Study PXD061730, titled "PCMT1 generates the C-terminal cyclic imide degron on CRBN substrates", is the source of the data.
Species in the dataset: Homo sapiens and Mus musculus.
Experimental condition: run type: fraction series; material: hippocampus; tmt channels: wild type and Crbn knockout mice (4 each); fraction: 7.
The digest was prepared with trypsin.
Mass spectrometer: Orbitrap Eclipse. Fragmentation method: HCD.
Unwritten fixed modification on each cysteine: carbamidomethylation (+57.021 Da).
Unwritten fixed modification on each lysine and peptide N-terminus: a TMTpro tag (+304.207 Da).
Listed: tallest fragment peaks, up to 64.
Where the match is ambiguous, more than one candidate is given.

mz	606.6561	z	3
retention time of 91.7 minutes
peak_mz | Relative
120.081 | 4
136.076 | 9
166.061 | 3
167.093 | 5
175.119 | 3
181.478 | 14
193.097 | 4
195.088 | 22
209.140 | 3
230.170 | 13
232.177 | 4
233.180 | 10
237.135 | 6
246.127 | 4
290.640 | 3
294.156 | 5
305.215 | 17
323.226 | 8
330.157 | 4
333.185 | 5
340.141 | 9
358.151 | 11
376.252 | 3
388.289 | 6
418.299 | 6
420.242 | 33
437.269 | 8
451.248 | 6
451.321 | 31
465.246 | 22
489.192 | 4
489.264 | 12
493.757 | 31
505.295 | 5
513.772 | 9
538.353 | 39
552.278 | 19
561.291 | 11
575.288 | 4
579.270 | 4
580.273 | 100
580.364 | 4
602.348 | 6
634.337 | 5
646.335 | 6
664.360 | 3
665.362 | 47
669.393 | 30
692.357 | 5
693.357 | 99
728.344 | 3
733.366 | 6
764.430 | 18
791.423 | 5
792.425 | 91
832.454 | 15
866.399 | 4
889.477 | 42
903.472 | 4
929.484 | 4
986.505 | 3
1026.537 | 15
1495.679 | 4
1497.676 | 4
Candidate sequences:
- DCIVHGYMSK | 0.99
Precursor mass error: +0.2 ppm
Backbone bonds with an ion: 9 of 9
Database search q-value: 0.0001
Marked peaks:
136.08 → imm. Y
167.09 → int(HG-CO)
195.09 → int(HG)
209.14 → int(VH-CO)
237.14 → int(VH)
294.16 → int(VHG)
305.22 → intact tag
358.15 → int(HGY)
420.24 → b1+
451.32 → y1+
465.25 → b5++
489.19 → int(HGYM)
493.76 → b6++
513.77 → y6++
538.35 → y2+
552.28 → a2+
575.29 → b7++
580.27 → b2+
665.36 → a3+
669.39 → y3+
693.36 → b3+
764.43 → a4+
792.43 → b4+
832.45 → y4+
889.48 → y5+
929.48 → b5+
986.51 → b6+
1026.54 → y6+